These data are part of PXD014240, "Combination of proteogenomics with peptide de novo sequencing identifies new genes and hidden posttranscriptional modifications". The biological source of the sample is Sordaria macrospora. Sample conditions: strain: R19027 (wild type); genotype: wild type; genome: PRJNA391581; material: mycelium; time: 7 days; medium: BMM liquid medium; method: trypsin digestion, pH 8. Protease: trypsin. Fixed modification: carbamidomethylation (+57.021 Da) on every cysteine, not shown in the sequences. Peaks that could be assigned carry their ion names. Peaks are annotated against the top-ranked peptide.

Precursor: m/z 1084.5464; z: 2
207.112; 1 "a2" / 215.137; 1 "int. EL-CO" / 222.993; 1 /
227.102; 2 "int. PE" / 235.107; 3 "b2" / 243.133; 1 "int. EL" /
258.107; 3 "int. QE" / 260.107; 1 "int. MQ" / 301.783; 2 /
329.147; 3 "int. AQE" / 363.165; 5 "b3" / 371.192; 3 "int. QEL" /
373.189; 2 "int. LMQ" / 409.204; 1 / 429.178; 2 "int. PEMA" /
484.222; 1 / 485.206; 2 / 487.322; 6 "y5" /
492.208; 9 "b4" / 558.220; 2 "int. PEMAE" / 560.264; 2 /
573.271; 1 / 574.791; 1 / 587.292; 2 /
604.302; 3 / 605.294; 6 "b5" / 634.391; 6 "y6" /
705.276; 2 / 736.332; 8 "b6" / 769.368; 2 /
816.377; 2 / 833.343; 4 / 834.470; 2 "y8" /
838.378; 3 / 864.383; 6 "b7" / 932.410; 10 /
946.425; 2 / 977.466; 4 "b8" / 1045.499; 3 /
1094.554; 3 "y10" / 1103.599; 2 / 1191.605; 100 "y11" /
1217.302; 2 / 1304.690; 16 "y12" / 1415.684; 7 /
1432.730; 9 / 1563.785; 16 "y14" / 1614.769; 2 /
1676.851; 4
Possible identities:
  YAQELMQIPEMAEFGAVLK | 0.99
Chemical formula: C98H154N22O29S2 | Precursor error: +4.1 ppm | From protein: Coatomer subunit gamma (SMACR_05435, A0A8S8ZPL8) | Protein positions: 653-671 | Precursor neutral mass: 2167.078 Da | Residues the ladder does not order: Y1-A2, E10-M11, A12-E13, G15-K19